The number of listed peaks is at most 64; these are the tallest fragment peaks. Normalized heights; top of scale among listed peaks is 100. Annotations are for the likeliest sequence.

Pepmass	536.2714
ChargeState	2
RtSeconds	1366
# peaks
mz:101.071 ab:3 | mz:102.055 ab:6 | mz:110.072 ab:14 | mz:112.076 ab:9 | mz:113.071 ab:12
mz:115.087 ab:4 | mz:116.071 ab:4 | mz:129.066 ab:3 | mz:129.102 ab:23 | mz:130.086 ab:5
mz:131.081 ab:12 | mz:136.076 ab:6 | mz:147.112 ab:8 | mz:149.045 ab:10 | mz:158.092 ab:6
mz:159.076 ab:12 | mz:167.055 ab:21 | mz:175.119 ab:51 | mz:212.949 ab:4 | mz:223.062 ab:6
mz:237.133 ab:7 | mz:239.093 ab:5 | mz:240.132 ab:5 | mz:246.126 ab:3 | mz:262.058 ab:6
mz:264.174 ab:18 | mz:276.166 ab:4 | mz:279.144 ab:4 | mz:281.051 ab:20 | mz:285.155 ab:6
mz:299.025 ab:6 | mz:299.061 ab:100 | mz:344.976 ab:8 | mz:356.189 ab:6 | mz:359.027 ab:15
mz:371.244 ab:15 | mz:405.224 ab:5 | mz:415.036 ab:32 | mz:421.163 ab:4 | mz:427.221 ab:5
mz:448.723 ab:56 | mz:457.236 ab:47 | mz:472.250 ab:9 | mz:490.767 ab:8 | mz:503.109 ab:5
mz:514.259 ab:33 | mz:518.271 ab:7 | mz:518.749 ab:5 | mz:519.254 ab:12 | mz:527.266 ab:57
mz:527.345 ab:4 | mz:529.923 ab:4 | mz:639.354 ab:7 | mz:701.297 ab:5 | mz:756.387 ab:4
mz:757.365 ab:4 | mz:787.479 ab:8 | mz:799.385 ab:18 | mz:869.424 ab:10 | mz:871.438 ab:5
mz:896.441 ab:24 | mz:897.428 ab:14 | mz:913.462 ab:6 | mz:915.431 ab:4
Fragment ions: 175.119 y1 +R | 371.244 y3 +PV | 527.345 y4 +R | 264.174 y4^2 | 913.462 y7 +PC(cam)E | 457.236 y7^2 | 159.076 b2 +GT | 701.297 b6 | 897.428 b8 +PV | 158.092 y1-NH3 | 639.354 y5-NH3 | 799.385 y6-NH3 | 896.441 y7-NH3 | 448.723 y7-NH3^2 | 131.081 a2 | 869.424 a8 | 527.266 precursor-H2O^2 | 102.055 imm(E)
Best hit: GTPC(cam)ERPVR
Match probability: 90%
Theoretical neutral mass: 1070.5291 Da
Precursor mass error: -0.8 ppm
Bonds covered: 4 of 8
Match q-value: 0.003
Protein: Choline-phosphate cytidylyltransferase A (Pcyt1a, P49586)
Residues: 70-78
Protein's organism: Mus musculus
Measured neutral mass: 1070.528 Da
Order taken from the database: G1-T2, P3-E5, P7-V8

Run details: In terms of species, the sample is from Mus musculus. Sample conditions: genotype: wild type; material: intestine; extract: integral membrane fraction (carbonate-extracted); time: adult. The digest was prepared with trypsin.